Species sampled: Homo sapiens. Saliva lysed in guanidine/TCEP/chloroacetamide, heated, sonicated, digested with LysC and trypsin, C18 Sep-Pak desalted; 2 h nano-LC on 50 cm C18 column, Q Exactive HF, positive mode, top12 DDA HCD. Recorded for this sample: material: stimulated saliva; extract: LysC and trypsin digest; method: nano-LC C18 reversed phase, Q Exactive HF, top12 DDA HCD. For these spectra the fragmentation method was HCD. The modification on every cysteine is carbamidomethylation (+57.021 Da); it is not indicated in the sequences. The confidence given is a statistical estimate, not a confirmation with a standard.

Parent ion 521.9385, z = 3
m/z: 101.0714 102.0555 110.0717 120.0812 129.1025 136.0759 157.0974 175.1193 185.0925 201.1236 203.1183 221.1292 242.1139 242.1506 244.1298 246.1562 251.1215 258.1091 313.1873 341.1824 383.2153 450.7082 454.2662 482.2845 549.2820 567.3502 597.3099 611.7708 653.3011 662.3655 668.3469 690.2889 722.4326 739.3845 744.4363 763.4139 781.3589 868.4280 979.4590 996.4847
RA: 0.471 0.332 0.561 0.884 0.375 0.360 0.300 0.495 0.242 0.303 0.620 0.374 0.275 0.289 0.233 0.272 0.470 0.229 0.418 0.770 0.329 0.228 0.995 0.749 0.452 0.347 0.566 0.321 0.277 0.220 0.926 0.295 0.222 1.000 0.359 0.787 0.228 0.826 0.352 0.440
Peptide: PSGVILQEAADVHAR via the M+1 peak
Estimated confidence: 0.90
Could also be: nothing close
Calculated mass: 1561.8213 Da
Explained intensity: 63%
Protein: Desmoplakin (DSP, P15924)
Protein positions: 988-1002
Annotation: 739.3845 = y7; 454.2662 = b5; 668.3469 = y6; 868.4280 = y8; 341.1824 = b4; 482.2845 = y4; 597.3099 = y5; 110.0717 = Imm-H; 175.1193 = y1; 101.0714 = Imm-Q; 996.4847 = y9; 313.1873 = a4; 979.4590 = y9-NH3; 567.3502 = b6; 102.0555 = Imm-E; 383.2153 = y3; 157.0974 = a2; 242.1506 = LQ internal; 242.1139 = b3; 246.1562 = y2; 185.0925 = b2; 244.1298 = SGV internal; 258.1091 = QE internal